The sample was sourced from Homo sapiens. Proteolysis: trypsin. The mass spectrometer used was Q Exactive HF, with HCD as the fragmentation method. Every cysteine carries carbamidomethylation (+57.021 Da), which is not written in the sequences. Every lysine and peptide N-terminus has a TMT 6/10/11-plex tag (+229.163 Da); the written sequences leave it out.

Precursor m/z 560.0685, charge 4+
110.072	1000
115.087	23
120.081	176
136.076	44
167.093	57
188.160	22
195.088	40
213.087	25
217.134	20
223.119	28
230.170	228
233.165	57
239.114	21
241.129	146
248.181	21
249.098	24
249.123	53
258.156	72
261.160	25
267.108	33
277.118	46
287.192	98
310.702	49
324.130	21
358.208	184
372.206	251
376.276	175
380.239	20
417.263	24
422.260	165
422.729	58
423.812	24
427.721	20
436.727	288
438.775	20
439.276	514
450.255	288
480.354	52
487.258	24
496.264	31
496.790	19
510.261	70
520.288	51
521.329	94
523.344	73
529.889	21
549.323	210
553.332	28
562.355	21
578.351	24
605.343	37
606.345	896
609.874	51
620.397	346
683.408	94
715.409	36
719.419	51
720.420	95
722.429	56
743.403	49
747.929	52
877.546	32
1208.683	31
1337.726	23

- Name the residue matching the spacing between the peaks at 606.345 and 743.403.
  The interval measures 137.058 and matches histidine (H), residue mass 137.059.

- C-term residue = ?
  It is lysine (K).

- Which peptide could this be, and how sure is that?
  GYVGHEFILDTRPFK
Probability: 99%

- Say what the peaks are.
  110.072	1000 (immonium H)
115.087	23 (?)
120.081	176 (immonium F)
136.076	44 (immonium Y)
167.093	57 (internal-GH-CO)
188.160	22 (?)
195.088	40 (internal-GH)
213.087	25 (?)
217.134	20 (?)
223.119	28 (?)
230.170	228 (cleaved tag)
233.165	57 (internal-FI-CO)
239.114	21 (internal-HE-CO)
241.129	146 (?)
248.181	21 (?)
249.098	24 (internal-HE-H2O)
249.123	53 (internal-EF-CO)
258.156	72 (internal-TR)
261.160	25 (internal-FI)
267.108	33 (internal-HE)
277.118	46 (internal-EF)
287.192	98 (b1)
310.702	49 (y3²⁺)
324.130	21 (internal-GHE)
358.208	184 (?)
372.206	251 (b5²⁺)
376.276	175 (y1)
380.239	20 (y4-NH3²⁺)
417.263	24 (?)
422.260	165 (a2)
422.729	58 (?)
423.812	24 (?)
427.721	20 (b6-H2O²⁺)
436.727	288 (b6²⁺)
438.775	20 (?)
439.276	514 (y5²⁺)
450.255	288 (b2)
480.354	52 (?)
487.258	24 (?)
496.264	31 (?)
496.790	19 (y6²⁺)
510.261	70 (b7²⁺)
520.288	51 (?)
521.329	94 (a3)
523.344	73 (y2)
529.889	21 (?)
549.323	210 (b3)
553.332	28 (y7²⁺)
562.355	21 (?)
578.351	24 (a4)
605.343	37 (?)
606.345	896 (b4)
609.874	51 (y8²⁺)
620.397	346 (y3)
683.408	94 (y9²⁺)
715.409	36 (a5)
719.419	51 (?)
720.420	95 (?)
722.429	56 (?)
743.403	49 (b5)
747.929	52 (y10²⁺)
877.546	32 (y5)
1208.683	31 (?)
1337.726	23 (?)

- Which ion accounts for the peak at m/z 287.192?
  The identity of the m/z 287.192 peak is b1: the first residue (G), charge 1+.